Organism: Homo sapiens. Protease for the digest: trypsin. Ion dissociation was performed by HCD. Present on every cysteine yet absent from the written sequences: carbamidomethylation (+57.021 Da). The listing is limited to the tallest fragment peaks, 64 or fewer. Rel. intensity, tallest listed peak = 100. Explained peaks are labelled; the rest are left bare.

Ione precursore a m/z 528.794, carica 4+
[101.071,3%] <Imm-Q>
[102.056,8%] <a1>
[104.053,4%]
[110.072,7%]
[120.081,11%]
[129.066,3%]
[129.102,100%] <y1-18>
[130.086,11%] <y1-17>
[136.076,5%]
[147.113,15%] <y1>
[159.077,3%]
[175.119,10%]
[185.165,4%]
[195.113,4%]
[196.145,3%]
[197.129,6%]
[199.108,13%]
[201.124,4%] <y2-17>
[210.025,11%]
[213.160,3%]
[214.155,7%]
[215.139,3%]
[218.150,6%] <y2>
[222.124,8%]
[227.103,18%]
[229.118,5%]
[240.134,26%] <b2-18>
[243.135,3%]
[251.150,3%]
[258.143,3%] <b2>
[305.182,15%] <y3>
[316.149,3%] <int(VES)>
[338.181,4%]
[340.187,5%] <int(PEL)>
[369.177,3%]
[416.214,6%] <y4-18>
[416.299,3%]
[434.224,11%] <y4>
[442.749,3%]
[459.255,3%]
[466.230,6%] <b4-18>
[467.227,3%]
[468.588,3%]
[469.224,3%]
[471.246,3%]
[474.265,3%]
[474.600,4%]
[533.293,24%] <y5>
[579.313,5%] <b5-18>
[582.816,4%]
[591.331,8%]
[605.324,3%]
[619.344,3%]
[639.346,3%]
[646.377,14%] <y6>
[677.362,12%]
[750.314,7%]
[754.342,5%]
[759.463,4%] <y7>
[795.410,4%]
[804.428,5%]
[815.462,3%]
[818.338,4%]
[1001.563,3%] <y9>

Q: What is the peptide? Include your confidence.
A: EKPELEEKKNQLIVESAK (0.99)

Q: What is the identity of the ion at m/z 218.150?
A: Peak m/z 218.150 -> y2: the last 2 residues (AK), charge 1+.

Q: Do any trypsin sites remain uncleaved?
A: It contains 2, located after K8 and K9.

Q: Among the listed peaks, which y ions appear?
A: y1, y2, y3, y4, y5, y6, y7 and y9.